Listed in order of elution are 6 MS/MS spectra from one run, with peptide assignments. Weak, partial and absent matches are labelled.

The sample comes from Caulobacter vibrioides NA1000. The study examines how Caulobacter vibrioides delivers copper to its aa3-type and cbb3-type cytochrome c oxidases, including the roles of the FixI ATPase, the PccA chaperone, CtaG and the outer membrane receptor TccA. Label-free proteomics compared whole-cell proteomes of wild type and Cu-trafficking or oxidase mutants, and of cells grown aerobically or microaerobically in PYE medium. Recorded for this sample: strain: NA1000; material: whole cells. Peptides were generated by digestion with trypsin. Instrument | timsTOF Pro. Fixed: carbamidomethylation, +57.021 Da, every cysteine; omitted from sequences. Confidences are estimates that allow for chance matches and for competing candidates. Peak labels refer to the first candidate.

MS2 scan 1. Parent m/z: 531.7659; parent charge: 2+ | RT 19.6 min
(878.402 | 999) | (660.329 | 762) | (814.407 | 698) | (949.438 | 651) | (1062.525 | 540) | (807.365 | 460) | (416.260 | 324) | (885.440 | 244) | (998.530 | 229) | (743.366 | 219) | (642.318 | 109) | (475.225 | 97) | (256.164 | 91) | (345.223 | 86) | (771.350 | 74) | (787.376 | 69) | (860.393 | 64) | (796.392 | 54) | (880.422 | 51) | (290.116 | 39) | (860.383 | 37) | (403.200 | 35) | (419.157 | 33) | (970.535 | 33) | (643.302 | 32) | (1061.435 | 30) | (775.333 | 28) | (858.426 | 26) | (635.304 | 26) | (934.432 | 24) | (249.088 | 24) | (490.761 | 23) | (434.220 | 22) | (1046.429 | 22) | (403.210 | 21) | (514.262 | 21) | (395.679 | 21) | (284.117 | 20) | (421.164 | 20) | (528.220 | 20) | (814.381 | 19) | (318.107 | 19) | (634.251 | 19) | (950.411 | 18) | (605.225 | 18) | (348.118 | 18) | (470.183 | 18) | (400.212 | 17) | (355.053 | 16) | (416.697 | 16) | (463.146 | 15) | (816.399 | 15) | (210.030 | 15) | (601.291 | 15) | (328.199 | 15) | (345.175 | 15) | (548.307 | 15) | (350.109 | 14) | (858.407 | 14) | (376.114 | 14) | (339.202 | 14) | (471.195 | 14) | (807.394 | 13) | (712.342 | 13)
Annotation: 345.223 [y_3 +GIR], 416.260 [y_4 +A], 660.329 [y_6 +ED], 807.365 [y_7 +M[+15.9949]], 878.402 [y_8 +A], 949.438 [y_9 +A], 475.225 [y_9^2+], 256.164 [b_3 +IAA], 403.200 [b_4 +M[+15.9949]], 775.333 [b_8], 328.199 [y_3-NH3], 514.262 [y_5-NH3], 642.318 [y_6-H2O], 643.302 [y_6-NH3], 743.366 [y_7-CH4SO], 814.407 [y_8-CH4SO], 860.393 [y_8-H2O], 885.440 [y_9-CH4SO], 339.202 [b_4-CH4SO], 1062.525 [prec], 290.116 [int. AAM[+15.9949]], 419.157 [int. AAM[+15.9949]E], 463.146 [int. AM[+15.9949]ED]
Putative IDs:
#1 IAAM[+15.9949]EDAGIR, 99%

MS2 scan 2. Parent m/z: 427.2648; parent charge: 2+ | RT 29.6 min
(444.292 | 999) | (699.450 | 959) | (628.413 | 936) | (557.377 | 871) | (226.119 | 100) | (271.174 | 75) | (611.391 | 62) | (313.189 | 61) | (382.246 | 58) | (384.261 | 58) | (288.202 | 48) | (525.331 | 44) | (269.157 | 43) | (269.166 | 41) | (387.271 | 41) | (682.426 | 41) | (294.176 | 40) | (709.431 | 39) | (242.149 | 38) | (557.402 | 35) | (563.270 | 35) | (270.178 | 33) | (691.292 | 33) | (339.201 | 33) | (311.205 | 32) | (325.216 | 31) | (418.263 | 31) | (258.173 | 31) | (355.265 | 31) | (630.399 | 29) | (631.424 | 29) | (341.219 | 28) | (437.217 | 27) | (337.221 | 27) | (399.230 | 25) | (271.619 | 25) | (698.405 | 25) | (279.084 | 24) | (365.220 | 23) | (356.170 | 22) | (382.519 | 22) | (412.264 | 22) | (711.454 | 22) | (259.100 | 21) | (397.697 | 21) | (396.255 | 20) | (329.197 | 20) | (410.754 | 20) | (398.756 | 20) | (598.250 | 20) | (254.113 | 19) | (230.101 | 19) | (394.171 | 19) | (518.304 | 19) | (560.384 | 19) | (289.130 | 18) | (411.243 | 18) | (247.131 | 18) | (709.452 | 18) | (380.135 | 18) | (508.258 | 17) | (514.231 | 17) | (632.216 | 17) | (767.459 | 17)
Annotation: 288.202 [y_2 +IR], 387.271 [y_3 +V], 444.292 [y_4 +G], 557.377 [y_5 +L], 628.413 [y_6 +A], 699.450 [y_7 +A], 398.756 [y_8^2+ +P], 226.119 [b_3 +GPA], 271.174 [y_2-NH3], 611.391 [y_6-NH3], 682.426 [y_7-NH3], 418.263 [prec-H2O^2+], 242.149 [int. ALG], 313.189 [int. AALG], 341.219 [int. ALGV]
Putative IDs:
#1 GPAALGVIR, 99%

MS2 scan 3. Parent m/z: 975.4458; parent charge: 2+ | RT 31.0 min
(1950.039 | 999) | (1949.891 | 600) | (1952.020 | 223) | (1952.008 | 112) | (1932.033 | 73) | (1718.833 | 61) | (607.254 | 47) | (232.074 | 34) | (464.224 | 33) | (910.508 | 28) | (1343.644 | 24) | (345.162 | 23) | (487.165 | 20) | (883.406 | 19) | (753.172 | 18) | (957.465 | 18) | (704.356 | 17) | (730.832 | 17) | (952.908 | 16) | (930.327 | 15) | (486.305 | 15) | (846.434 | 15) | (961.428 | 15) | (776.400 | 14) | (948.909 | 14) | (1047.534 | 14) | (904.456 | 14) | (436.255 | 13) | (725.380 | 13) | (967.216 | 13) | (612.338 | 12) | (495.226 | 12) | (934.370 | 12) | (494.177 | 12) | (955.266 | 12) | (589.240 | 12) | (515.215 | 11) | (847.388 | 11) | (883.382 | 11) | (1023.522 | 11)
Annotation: 704.356 [y_6], 846.434 [y_8 +AA], 1343.644 [y_13], 1718.833 [y_16 +LFD], 232.074 [b_2 +AC], 345.162 [b_3 +L], 607.254 [b_5 +FD], 957.465 [y_9-H2O], 589.240 [b_5-H2O], 1949.891 [prec]
Putative IDs:
#1 ACLFDPAEAEAAQDKEGK, 90%

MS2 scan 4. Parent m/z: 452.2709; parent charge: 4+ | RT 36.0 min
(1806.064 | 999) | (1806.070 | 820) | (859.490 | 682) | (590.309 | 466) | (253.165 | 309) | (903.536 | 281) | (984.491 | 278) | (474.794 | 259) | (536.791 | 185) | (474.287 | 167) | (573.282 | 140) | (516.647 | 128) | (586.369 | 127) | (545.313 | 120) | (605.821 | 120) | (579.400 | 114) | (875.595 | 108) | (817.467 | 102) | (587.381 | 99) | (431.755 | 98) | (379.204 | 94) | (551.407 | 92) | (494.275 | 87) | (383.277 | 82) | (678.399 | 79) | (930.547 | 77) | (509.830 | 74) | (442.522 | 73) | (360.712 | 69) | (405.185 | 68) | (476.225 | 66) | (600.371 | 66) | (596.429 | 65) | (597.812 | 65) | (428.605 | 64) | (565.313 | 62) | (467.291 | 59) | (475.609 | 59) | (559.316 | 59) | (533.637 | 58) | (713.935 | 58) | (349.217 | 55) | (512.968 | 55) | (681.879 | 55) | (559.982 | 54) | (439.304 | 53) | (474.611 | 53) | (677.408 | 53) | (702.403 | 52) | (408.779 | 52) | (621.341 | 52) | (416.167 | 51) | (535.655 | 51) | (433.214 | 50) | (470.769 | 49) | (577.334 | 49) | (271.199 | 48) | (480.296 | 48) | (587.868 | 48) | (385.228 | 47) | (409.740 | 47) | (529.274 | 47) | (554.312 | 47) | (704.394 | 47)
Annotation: 379.204 [y_3 +FGR], 590.309 [y_6 +PGG], 859.490 [y_8 +LR], 512.968 [y_14^3+], 383.277 [b_3 +IRL], 579.400 [b_5 +PV], 474.287 [b_8^2+ +RPD], 476.225 [y_5-NH3], 573.282 [y_6-NH3], 605.821 [y_11-NH3^2+], 253.165 [b_2-NH3], 930.547 [b_8-NH3], 600.371 [b_10-NH3^2+], 677.408 [b_12-NH3^2+], 551.407 [a_5], 903.536 [prec^2+], 1806.064 [prec], 565.313 [int. PVRPD], 678.399 [int. PVRPDL]
Putative IDs:
#1 IRLPVRPDLRPGGFGR, 90%

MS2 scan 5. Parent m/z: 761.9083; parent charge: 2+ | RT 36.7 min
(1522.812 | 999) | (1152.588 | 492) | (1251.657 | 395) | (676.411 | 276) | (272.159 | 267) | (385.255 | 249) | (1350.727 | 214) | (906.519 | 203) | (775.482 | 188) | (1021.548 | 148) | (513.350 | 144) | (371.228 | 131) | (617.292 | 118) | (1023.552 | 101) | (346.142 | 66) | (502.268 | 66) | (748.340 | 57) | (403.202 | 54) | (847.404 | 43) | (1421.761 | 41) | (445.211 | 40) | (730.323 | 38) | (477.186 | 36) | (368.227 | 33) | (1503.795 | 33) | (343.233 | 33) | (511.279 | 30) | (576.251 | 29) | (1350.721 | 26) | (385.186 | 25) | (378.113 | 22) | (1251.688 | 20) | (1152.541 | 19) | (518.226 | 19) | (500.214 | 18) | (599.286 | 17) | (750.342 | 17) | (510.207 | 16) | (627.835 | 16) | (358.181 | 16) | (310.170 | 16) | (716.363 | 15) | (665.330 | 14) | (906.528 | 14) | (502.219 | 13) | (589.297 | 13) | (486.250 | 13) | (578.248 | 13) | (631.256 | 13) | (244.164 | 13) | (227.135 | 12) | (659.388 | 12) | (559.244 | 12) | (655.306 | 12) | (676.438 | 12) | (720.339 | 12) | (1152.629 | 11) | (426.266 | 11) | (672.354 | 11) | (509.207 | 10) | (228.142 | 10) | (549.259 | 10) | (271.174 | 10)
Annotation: 385.255 [y_3 +PLR], 513.350 [y_4 +K], 676.411 [y_5 +Y], 775.482 [y_6 +V], 906.519 [y_7 +M], 1021.548 [y_8 +D], 511.279 [y_8^2+], 1152.588 [y_9 +M], 1251.657 [y_10 +V], 1350.727 [y_11 +V], 1421.761 [y_12 +A], 272.159 [b_3 +TAV], 371.228 [b_4 +V], 502.268 [b_5 +M], 617.292 [b_6 +D], 748.340 [b_7 +M], 847.404 [b_8 +V], 271.174 [y_2-NH3], 368.227 [y_3-NH3], 659.388 [y_5-NH3], 599.286 [b_6-H2O], 730.323 [b_7-H2O], 244.164 [a_3], 343.233 [a_4], 589.297 [a_6], 720.339 [a_7], 1522.812 [prec], 346.142 [int. VMD], 378.113 [int. MDM], 445.211 [int. VVMD], 477.186 [int. VMDM], 509.207 [int. DMVY]
Putative IDs:
#1 TAVVMDMVYKPLR, 99%

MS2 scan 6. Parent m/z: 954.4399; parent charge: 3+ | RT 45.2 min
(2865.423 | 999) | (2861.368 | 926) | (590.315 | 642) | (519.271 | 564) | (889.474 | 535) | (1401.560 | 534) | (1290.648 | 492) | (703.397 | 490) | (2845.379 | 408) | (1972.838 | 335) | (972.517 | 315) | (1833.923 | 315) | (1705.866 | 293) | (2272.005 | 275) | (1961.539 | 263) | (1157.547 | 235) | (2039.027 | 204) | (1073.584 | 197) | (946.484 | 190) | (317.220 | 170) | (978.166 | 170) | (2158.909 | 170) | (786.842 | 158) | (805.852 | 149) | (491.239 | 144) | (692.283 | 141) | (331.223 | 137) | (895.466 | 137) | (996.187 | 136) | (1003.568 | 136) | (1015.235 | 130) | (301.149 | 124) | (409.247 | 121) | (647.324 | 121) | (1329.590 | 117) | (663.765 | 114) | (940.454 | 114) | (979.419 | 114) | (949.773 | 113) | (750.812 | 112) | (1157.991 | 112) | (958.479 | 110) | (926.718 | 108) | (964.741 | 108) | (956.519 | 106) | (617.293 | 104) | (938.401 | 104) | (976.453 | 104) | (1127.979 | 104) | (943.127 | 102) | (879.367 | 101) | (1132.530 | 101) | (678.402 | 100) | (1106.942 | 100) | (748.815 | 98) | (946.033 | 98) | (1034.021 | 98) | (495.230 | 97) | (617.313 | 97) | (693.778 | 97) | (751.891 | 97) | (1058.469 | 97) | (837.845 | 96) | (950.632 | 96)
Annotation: 317.220 [y_3 +LGK], 519.271 [y_5 +SD], 590.315 [y_6 +A], 703.397 [y_7 +L], 889.474 [y_8 +W], 1073.584 [y_10 +AL], 617.313 [y_11^2+ +C], 1290.648 [y_12 +G], 1401.560 [b_13], 750.812 [b_14^2+ +V], 1972.838 [b_19], 2158.909 [b_20 +W], 2272.005 [b_21 +L], 1329.590 [b_25^2+], 879.367 [b_8-NH3], 979.419 [b_9-H2O], 663.765 [b_12-H2O^2+], 692.283 [b_13-H2O^2+], 805.852 [b_16-H2O^2+], 1127.979 [b_21-NH3^2+]
Putative IDs:
#1 AFSAM[+15.9949]KEDTSMEGVAGCALWLASDLGK, 70%
#2 AFSAMKEDTSM[+15.9949]EGVAGCALWLASDLGK, 15%
Positional isomers that this scan does not fully resolve.